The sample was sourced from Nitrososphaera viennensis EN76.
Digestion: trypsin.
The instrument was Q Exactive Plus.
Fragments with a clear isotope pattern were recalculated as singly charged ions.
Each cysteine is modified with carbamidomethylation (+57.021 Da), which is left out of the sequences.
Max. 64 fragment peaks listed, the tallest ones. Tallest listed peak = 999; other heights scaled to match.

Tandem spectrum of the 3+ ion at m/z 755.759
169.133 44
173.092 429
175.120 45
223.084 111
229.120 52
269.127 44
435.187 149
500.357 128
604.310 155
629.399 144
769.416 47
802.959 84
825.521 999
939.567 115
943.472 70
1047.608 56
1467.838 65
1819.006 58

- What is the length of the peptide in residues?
  The peptide has 20 residues.

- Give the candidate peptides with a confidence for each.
  TAFDIIHLETGKNPVELLVR (confident, 99%)

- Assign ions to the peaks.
  173.09  b2
175.12  y1
229.12  internal-DI
435.19  b4
500.36  y4
629.40  y5
769.42  b14^2
802.96  y14^2
825.52  y7
939.57  y8
1467.84  y13

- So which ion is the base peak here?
  m/z 825.521 = y7; the last 7 residues (PVELLVR), charge 1+.

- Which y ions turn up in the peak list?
  y1, y4, y5, y7, y8, y13 and y14.

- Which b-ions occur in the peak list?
  b2, b4 and b14.

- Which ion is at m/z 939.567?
  That peak, m/z 939.567, is y8: the last 8 residues (NPVELLVR), charge 1+.